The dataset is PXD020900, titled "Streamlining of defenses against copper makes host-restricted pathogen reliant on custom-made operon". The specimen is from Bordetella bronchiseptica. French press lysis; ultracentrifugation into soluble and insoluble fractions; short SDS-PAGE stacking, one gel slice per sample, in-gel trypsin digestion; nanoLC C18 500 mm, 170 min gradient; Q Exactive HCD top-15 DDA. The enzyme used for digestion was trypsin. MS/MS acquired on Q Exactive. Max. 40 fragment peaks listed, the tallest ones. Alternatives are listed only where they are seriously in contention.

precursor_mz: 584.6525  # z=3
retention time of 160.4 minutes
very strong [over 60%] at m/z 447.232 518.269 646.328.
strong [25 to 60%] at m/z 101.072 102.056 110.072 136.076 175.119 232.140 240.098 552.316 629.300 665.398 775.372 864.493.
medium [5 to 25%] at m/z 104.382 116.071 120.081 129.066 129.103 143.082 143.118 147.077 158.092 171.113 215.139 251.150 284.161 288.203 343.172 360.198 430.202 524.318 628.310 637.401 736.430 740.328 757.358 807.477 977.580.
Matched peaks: y1+ +R at 175.119, y2+ +G at 232.140, y3+ +Q at 360.198, y4+ +S at 447.232, y5+ +A at 518.269, y6+ +Q at 646.328, y7+ +E at 775.372, b5+ at 552.316, b6+ +L at 665.398, b7+ +A at 736.430, b8+ +A at 807.477, b9+ +G at 864.493, b10+ +L at 977.580, y1-NH3+ at 158.092, y3-NH3+ at 343.172, y4-NH3+ at 430.202, y6-H2O+ at 628.310, y6-NH3+ at 629.300, y7-H2O+ at 757.358, b3-H2O+ at 284.161, a5+ at 524.318, a6+ at 637.401, int AG at 129.066, int AA at 143.082, int GL-CO at 143.118, int GL at 171.113, int TL at 215.139, int LH at 251.150, immonium Q at 101.072, immonium E at 102.056, immonium H at 110.072
Proposed peptide: STLLHLAAGLEQASQGR
Conf.: 99%
Formula: C74H126N24O25
Theoretical neutral mass: 1750.9326 Da
Matched intensity: 84%
Protein: ABC transporter, ATP-binding protein (L490_2850, A0ABR4RBS6)
Residues: 42-58
Species: Bordetella bronchiseptica
Measured neutral mass: 1750.936 Da
Order not shown by the fragments: S1-H5